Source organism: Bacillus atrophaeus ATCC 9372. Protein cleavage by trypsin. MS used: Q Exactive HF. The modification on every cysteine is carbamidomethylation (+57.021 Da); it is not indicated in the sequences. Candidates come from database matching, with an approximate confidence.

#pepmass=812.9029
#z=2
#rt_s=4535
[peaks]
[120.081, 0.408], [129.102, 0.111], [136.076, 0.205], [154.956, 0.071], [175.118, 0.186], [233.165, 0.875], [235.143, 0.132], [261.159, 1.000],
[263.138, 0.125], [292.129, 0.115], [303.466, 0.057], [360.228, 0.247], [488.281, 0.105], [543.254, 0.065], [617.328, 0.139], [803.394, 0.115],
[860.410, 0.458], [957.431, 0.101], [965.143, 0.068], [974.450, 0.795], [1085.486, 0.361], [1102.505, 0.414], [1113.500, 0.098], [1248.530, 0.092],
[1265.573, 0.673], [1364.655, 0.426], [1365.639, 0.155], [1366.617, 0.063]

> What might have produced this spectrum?
FIVYQNGGEEEAIR
P(correct): 0.99
Alternative assignments: nothing close

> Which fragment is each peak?
m/z 175.118: y1 +R
m/z 488.281: y4 +EAI
m/z 617.328: y5 +E
m/z 803.394: y7 +GE
m/z 860.410: y8 +G
m/z 974.450: y9 +N
m/z 1102.505: y10 +Q
m/z 1265.573: y11 +Y
m/z 1364.655: y12 +V
m/z 261.159: b2 +FI
m/z 360.228: b3 +V
m/z 957.431: y9-NH3
m/z 1085.486: y10-NH3
m/z 543.254: y10-NH3 2+
m/z 233.165: a2
m/z 235.143: VY-CO internal
m/z 263.138: VY internal
m/z 292.129: YQ internal
m/z 120.081: immonium F
m/z 136.076: immonium Y